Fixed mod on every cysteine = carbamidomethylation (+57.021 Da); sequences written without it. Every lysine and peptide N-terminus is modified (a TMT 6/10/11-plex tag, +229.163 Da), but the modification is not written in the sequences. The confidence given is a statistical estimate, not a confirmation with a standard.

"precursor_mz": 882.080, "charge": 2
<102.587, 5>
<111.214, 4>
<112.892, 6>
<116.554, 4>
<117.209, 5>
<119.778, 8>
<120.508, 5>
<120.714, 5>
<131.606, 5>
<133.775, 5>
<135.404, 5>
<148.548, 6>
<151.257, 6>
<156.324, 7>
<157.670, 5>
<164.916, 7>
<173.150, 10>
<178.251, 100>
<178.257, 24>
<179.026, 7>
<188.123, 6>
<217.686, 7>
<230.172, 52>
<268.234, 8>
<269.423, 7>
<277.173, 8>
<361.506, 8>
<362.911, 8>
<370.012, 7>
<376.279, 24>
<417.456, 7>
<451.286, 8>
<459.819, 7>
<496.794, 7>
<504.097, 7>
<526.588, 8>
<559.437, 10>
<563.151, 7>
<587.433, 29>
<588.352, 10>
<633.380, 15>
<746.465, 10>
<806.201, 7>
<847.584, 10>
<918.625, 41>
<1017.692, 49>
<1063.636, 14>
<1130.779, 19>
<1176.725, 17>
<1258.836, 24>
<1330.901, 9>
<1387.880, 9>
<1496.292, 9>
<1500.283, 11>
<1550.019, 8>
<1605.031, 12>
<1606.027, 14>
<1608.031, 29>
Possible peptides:
* KLFAVIQEK | almost certain
Modified residues: only the fixed ones
Molecular formula: C75[13C]12H146N15[15N]3O19
Calculated monoisotopic mass: 1762.1325 Da
Share of listed intensity explained: 43%
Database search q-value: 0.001
Protein match: Carbon monoxide dehydrogenase (Dhaf_3792, B8FRP8)
Organism: Desulfitobacterium hafniense
Observed mass: 1762.145 Da
Order not fixed by the main ion series: none
Peaks accounted for:
<102.587, 5> ?
<111.214, 4> ?
<112.892, 6> ?
<116.554, 4> ?
<117.209, 5> ?
<119.778, 8> ?
<120.508, 5> ?
<120.714, 5> ?
<131.606, 5> ?
<133.775, 5> ?
<135.404, 5> ?
<148.548, 6> ?
<151.257, 6> ?
<156.324, 7> ?
<157.670, 5> ?
<164.916, 7> ?
<173.150, 10> ?
<178.251, 100> ?
<178.257, 24> ?
<179.026, 7> ?
<188.123, 6> ?
<217.686, 7> ?
<230.172, 52> tag ion
<268.234, 8> ?
<269.423, 7> ?
<277.173, 8> ?
<361.506, 8> ?
<362.911, 8> ?
<370.012, 7> ?
<376.279, 24> y1
<417.456, 7> ?
<451.286, 8> ?
<459.819, 7> b4²⁺
<496.794, 7> ?
<504.097, 7> ?
<526.588, 8> ?
<559.437, 10> a1
<563.151, 7> ?
<587.433, 29> b1
<588.352, 10> ?
<633.380, 15> y3
<746.465, 10> y4
<806.201, 7> ?
<847.584, 10> b3
<918.625, 41> b4
<1017.692, 49> b5
<1063.636, 14> y7
<1130.779, 19> b6
<1176.725, 17> y8
<1258.836, 24> b7
<1330.901, 9> ?
<1387.880, 9> b8
<1496.292, 9> ?
<1500.283, 11> ?
<1550.019, 8> ?
<1605.031, 12> ?
<1606.027, 14> ?
<1608.031, 29> ?

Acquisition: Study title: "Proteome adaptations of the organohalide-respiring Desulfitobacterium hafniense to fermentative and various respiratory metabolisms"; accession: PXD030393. In terms of species, the sample is from Desulfitobacterium hafniense DCB-2. Sample conditions: strain: DCB-2; material: cells; extract: OFF-Gel peptide fraction; fraction: 11. Cleavage enzyme: trypsin. Which instrument and fragmentation? Orbitrap Fusion Lumos and HCD.